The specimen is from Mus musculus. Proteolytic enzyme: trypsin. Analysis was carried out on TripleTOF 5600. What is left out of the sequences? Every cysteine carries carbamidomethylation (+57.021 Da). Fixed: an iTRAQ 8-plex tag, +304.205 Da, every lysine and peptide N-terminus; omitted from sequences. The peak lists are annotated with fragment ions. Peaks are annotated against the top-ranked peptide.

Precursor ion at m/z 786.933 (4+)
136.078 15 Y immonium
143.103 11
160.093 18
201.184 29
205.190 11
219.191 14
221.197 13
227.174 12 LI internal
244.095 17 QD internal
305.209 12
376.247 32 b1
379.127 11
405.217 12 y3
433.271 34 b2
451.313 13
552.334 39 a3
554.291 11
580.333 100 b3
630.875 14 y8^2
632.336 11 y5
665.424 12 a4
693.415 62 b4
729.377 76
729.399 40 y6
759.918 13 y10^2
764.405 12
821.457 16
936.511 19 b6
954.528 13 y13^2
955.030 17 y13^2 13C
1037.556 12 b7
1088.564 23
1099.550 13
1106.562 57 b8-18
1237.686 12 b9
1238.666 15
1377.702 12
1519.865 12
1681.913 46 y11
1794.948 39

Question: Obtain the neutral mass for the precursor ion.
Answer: The value is 3143.703 Da, the product of (m/z − 1.00728) and 4.

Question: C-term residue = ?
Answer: That is arginine (R).

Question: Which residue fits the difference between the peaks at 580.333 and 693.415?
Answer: Gap 113.082: leucine or isoleucine (L/I), residue mass 113.084.

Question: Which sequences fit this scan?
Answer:
#1 AGFIQDTSLILYEEVKPNLTER, 0.99

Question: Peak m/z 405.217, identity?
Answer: The peak at m/z 405.217 is the ion y3, which here means the last 3 residues (TER), charge 1+.

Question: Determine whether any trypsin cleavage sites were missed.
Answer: Zero missed sites.

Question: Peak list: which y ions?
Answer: y3, y5, y6, y8, y10, y11 and y13.

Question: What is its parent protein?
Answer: Ubiquitin carboxyl-terminal hydrolase 7 (Usp7, Q6A4J8), residues 725 to 746.